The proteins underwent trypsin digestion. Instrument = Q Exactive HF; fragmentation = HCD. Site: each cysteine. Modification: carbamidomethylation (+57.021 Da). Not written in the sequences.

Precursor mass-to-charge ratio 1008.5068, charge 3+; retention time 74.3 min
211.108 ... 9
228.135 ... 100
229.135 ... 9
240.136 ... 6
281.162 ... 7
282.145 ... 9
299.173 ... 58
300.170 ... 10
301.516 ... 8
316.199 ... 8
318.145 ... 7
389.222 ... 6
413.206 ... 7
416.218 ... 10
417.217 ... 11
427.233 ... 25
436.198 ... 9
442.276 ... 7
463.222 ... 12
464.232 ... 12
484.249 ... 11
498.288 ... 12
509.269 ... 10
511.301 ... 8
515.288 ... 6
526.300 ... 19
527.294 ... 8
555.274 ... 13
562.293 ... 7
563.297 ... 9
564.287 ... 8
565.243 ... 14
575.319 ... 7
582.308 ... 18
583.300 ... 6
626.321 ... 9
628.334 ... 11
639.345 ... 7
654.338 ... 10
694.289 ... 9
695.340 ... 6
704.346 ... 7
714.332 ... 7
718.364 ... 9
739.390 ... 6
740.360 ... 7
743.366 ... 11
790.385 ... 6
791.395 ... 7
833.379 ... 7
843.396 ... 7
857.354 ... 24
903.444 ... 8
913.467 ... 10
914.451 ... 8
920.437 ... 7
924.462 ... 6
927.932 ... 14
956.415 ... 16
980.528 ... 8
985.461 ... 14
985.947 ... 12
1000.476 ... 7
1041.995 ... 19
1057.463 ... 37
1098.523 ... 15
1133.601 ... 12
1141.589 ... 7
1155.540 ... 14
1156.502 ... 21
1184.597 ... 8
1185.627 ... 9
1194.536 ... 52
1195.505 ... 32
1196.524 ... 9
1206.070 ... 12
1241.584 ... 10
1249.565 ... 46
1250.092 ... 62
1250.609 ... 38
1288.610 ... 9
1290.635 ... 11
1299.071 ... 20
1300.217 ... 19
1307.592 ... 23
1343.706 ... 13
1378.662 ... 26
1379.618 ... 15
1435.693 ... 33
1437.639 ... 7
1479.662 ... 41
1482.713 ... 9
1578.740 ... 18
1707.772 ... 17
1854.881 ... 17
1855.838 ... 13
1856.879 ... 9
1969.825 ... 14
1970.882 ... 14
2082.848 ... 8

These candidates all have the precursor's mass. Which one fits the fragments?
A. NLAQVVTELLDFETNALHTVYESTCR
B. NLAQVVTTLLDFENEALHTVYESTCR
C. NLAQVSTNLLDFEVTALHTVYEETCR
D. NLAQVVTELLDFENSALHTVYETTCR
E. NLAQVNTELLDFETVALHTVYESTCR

Candidate C: NLAQVSTNLLDFEVTALHTVYEETCR. In terms of matched b and y ions, the counts are 6 for A, 8 for B, 24 for C, 6 for D and 7 for E.

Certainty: 99%
Marked peaks:
y_3 436.198
y_4 565.243
y_5 694.289
y_6 857.354
y_7 956.415
y_8 1057.463
y_9 1194.536
y_10 1307.592
y_11 1378.662
y_12 1479.662
y_12(2+) 740.360
y_13 1578.740
y_14 1707.772
y_15 1854.881
y_15(2+) 927.932
y_16(2+) 985.461
y_17(2+) 1041.995
y_18(2+) 1098.523
y_19(2+) 1155.540
y_20(2+) 1206.070
b_2 228.135
b_3 299.173
b_4 427.233
b_5 526.300
y_22-NH3(2+) 1290.635
b_2-NH3 211.108
b_3-H2O 281.162
b_3-NH3 282.145
b_5-NH3 509.269
b_9-NH3 924.462
int QVST 416.218